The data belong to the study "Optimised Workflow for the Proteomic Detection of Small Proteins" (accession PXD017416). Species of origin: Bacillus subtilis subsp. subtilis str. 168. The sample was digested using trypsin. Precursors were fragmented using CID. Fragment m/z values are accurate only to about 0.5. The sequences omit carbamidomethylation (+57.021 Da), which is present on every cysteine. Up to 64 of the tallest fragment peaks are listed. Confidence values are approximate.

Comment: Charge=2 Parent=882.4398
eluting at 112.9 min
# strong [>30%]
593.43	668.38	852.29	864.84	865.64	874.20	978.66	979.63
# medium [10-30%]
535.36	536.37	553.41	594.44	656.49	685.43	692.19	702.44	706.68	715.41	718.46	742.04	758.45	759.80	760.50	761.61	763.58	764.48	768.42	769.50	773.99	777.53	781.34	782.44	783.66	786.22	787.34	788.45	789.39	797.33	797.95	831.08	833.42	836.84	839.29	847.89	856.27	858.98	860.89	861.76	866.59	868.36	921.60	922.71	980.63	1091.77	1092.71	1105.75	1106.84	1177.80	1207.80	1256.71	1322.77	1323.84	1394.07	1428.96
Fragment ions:
593.43: y(5)
763.58: y(7)
864.84: y(8)
921.60: y(9)
978.66: y(10)
1091.77: y(11)
768.42: b(7)-H2O
758.45: a(7)
594.44: y(5) isotope
Candidate: WGQADDIGGTAVFLASR
Posterior probability: 99%
Modified residues: none
Elemental formula: C78H118N22O25
Mass error: +0.7 ppm
Explained intensity: 17%
Protein: 2-dehydro-3-deoxy-D-gluconate 5-dehydrogenase (kduD, P50842)
Organism: Bacillus subtilis
Neutral mass: 1762.865 Da